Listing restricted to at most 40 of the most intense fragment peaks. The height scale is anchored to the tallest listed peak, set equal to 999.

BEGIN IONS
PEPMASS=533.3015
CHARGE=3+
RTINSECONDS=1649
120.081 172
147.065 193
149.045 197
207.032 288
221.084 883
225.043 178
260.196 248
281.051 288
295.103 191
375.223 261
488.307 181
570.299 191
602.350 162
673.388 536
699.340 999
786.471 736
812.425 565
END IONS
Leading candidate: AREVNEILANIDLK (high)
Mods: none; Monoisotopic mass: 1596.8835 Da; Precursor error: -0.5 ppm; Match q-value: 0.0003; Order taken from the database: A1-N5, L13-K14
Annotation: 260.20 is y2, 375.22 is y3, 488.31 is y4, 570.30 is b5, 602.35 is y5, 673.39 is y6, 699.34 is b6, 786.47 is y7, 812.43 is b7

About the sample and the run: Sample details: material: biological traces on historical clothing; extract: SDS-PAGE single band, trypsin digest. Proteolytic enzyme: trypsin. MS instrument: Orbitrap Astral.